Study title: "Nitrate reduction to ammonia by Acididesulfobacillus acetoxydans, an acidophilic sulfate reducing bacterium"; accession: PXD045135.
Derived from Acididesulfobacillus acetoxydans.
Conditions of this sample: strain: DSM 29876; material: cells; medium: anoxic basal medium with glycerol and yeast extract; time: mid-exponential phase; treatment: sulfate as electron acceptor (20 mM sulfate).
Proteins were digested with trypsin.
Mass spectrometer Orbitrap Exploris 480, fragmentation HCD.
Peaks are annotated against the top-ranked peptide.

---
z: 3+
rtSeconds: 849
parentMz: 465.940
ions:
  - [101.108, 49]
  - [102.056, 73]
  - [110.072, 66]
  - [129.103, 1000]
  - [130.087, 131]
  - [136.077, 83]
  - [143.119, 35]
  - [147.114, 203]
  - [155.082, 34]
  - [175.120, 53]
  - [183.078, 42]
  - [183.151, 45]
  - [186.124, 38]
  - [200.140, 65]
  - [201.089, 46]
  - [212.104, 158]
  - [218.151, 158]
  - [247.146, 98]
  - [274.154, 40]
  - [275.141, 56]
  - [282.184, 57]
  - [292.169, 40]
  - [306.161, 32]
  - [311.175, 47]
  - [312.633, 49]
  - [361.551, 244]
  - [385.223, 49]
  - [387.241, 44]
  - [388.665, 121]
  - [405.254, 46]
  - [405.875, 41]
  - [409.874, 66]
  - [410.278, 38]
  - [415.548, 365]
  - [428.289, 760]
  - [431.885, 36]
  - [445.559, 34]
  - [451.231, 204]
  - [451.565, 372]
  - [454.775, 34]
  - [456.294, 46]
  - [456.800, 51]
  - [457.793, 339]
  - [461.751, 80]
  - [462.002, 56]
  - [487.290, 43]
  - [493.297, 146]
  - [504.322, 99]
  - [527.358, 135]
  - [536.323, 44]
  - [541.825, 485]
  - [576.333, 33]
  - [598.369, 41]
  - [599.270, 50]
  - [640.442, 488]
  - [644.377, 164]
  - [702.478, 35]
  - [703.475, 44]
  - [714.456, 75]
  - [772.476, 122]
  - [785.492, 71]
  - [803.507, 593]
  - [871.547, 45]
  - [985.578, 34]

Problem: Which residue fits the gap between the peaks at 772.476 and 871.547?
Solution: Observed difference: 99.071. Matching residue: valine (V). Residue mass: 99.068.

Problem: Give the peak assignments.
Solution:
ion	m/z
y1	147.11
y7	644.38
y8	772.48
y9	871.55
y10	985.58
y10++	493.30
y11++	541.83
y11+++	361.55
y12++	598.37
b2	201.09
y1-H2O	129.10
y1-NH3	130.09
b2-H2O	183.08
a1	102.06
imm K	101.11

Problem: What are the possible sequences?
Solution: EALPNVKGAQAGLK - 99%
Probably co-isolated: KYLVPLAK (2+), giving y2 218.15, b2 292.17, b3 405.25, y4 428.29, b4 504.32, y5 527.36, y6 640.44, b6 714.46, y7 803.51